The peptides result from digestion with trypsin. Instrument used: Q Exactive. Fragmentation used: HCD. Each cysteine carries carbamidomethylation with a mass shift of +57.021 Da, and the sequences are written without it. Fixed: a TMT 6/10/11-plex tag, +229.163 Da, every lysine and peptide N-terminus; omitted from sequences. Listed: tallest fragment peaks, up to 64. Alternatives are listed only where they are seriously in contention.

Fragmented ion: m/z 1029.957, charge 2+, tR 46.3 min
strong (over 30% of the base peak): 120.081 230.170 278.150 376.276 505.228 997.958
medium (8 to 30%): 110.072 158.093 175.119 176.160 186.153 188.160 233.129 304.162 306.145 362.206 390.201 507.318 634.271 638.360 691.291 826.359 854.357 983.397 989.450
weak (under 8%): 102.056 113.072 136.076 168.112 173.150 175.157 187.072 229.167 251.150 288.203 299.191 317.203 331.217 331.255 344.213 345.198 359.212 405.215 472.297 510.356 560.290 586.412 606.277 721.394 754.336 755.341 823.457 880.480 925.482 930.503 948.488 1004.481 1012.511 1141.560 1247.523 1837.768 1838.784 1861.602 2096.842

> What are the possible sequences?
CDEGYESGFM[Oxidation]MMK
Posterior probability: 98%

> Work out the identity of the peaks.
102.056 → immonium E
120.081 → immonium F
136.076 → immonium Y
230.170 → cleaved tag
362.206 → a1
376.276 → y1
390.201 → b1
505.228 → b2
507.318 → y2
606.277 → a3
634.271 → b3
638.360 → y3
691.291 → b4
721.394 → y4-CH4SO
826.359 → y12-H2O++
854.357 → b5
925.482 → y6-CH4SO
983.397 → b6
997.958 → precursor-CH4SO++
1012.511 → y7-CH4SO
1141.560 → y8-CH4SO

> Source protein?
Fibrillin-1 (Fbn1, Q61554), residues 1099 to 1111.